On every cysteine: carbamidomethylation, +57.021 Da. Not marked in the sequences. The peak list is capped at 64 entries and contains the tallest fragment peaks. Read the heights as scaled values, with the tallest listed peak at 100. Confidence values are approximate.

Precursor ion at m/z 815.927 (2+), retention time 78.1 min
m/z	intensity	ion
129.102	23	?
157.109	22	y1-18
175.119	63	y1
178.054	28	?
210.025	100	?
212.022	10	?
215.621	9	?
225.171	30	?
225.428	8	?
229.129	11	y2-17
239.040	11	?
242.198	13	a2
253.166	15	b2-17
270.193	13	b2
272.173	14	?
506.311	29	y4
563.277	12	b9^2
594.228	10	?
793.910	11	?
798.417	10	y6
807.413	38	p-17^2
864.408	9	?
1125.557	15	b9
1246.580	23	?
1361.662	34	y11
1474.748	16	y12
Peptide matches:
1) RLPNNTHYELFAR, 90%
Modifications: none | Molecular formula: C73H111N23O20 | Intensity explained: 50% | Bond coverage: 5 of 12 | Observed mass: 1629.839 Da | Order not fixed by the main ion series: P3-H7, Y8-E9, L10-A12

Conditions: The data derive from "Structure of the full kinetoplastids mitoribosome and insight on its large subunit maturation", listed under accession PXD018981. Species listed for the study: Leishmania tarentolae and Trypanosoma cruzi cruzi. Digested with trypsin. Measured on Q Exactive (HCD).